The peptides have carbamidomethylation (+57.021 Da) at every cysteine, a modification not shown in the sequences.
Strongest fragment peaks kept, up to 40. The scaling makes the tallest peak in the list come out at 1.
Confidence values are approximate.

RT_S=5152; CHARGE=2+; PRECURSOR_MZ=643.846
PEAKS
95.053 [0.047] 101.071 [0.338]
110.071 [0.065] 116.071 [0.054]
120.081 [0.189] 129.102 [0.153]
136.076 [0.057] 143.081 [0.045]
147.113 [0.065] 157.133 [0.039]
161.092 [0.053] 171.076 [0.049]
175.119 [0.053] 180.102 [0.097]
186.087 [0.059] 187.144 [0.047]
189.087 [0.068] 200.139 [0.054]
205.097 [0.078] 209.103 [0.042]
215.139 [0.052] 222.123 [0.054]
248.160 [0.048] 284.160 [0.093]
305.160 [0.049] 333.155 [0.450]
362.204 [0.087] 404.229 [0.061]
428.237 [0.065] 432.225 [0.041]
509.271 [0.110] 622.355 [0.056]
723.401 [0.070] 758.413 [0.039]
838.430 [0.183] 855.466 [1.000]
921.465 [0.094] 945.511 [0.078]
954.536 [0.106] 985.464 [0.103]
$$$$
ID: FGQVPDQLGGLR - strong
Molecular formula: C57H91N17O17
Monoisotopic mass: 1285.6779 Da
Cleavages seen: 5 of 11
Protein's organism: Mus musculus
Residues whose order the peaks leave open: F1-G2, D6-L11
Explained peaks: 101.07 imm(Q), 120.08 imm(F), 175.12 y1, 186.09 int. GQ, 205.10 b2, 305.16 a3, 333.16 b3, 404.23 a4, 428.24 y8^2+, 432.23 b4, 758.41 y7, 855.47 y8, 954.54 y9
Another precursor seems to contribute: STLM[Oxidation]DTLFNTK, 2+, precursor 643.82. Ions: 147.11 y1, 189.09 b2, 248.16 y2, 362.20 y3, 509.27 y4, 622.36 y5, 723.40 y6, 838.43 y7, 985.46 y8

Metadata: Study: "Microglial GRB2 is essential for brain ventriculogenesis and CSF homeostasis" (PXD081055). Source species: Mus musculus. Experimental condition: material: whole brain; genotype: wild type (Grb2 fl/fl control). The proteins underwent trypsin digestion. The measurements used Q Exactive Plus as the mass spectrometer and HCD for fragmentation.